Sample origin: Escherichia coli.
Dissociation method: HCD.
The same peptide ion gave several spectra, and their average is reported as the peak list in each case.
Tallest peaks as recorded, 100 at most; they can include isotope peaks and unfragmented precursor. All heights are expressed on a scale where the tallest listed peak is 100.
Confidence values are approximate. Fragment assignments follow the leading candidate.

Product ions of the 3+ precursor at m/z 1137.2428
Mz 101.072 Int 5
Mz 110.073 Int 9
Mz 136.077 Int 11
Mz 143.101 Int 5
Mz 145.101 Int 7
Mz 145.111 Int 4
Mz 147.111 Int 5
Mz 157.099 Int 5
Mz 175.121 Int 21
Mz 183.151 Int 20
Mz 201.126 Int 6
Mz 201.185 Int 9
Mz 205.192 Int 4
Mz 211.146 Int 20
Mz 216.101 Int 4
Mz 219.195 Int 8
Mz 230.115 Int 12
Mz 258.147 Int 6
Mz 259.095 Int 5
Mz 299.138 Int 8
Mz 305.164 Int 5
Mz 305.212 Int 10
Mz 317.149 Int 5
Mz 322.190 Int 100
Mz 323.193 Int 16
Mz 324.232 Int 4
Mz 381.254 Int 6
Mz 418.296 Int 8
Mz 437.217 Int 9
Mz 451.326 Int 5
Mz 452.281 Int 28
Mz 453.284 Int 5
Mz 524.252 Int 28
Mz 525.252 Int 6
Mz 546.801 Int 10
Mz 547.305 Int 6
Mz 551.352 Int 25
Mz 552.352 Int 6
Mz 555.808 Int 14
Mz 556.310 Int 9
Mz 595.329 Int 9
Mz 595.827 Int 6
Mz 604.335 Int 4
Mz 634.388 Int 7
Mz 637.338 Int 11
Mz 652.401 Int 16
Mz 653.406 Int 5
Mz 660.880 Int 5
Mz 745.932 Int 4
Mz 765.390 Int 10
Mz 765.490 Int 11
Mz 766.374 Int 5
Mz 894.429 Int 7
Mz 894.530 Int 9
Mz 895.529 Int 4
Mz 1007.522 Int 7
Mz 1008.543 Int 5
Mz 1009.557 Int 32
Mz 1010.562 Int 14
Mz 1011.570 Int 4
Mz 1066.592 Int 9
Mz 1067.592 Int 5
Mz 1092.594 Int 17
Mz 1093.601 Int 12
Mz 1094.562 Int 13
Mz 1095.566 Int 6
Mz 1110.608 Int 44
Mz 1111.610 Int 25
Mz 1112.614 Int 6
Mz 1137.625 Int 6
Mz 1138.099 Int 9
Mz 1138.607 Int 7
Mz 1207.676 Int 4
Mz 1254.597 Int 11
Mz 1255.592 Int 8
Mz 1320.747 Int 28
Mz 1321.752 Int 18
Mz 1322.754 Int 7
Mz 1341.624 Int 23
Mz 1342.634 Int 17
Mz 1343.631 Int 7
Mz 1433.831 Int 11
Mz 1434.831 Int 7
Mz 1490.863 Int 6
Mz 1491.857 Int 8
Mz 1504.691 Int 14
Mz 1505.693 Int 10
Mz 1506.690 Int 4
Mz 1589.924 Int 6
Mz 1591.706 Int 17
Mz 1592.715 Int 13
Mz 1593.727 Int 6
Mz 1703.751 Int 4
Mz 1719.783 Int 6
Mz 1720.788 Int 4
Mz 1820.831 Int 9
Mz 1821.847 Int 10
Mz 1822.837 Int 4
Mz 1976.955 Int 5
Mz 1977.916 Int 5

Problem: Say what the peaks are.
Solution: 322.19 (y_2), 1110.61 (b_7), 1009.56 (b_6), 452.28 (b_1), 524.25 (y_4), 1320.75 (b_9), 551.35 (b_2), 1111.61 (b_7+i), 1341.62 (y_11), 175.12 (y_1), 183.15 (internal-PL-CO), 211.15 (internal-PL), 1321.75 (b_9+i), 1092.59 (b_7-H2O), 1342.63 (y_11+i), 1591.71 (y_13), 323.19 (y_2+i), 652.40 (b_3), 1504.69 (y_12), 1010.56 (b_6+i), 1592.72 (y_13+i), 1094.56 (y_9), 230.12 (internal-TQ), 1093.60 (b_7-H2O+i), 1433.83 (b_10), 637.34 (y_5), 1254.60 (y_10), 765.49 (b_4), 136.08 (Y immonium), 765.39 (y_6), 305.21 (tag ion), 1505.69 (y_12+i), 1821.85 (y_15+i), 1820.83 (y_15), 437.22 (y_3), 894.53 (b_5), 299.14 (internal-TQS-H2O), 1255.59 (y_10+i), 1491.86 (b_11+i), 1434.83 (b_10+i), 894.43 (y_7), 1343.63 (y_11+2i), 1007.52 (y_8), 1322.75 (b_9+2i), 634.39 (b_3-H2O), 1719.78 (y_14), 201.13 (internal-VT), 381.25 (internal-PLIG), 525.25 (y_4+i), 258.15 (internal-GVT), 1490.86 (b_11), 1589.92 (b_12), 552.35 (b_2+i), 1593.73 (y_13+2i), 1112.61 (b_7+2i), 1095.57 (y_9+i), 305.16 (y_2-NH3), 157.10 (internal-GV), 317.15 (internal-TQS), 101.07 (Q immonium), 453.28 (b_1+i), 653.41 (b_3+i), 895.53 (b_5+i), 1720.79 (y_14+i), 1822.84 (y_15+2i), 324.23 (internal-PLI), 1011.57 (b_6+2i), 1207.68 (b_8), 1506.69 (y_12+2i), 216.10 (internal-QS)

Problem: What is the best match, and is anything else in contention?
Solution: [iTRAQ8plex]-FVTLEDTPLIGVTQSYSC[Carbamidomethyl]SLEQISDFR (0.99)

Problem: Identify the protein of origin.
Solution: Right origin-binding protein (rob, P0ACI0), residues 130 to 156.

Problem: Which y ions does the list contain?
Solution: y1, y2, y3, y4, y5, y6, y7, y8, y9, y10, y11, y12, y13, y14 and y15.

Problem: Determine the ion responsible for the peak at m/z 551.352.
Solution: You are looking at b_2 at m/z 551.352, which corresponds to the first 2 residues (FV), charge 1+.

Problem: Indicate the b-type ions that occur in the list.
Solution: b1, b2, b3, b4, b5, b6, b7, b8, b9, b10, b11 and b12.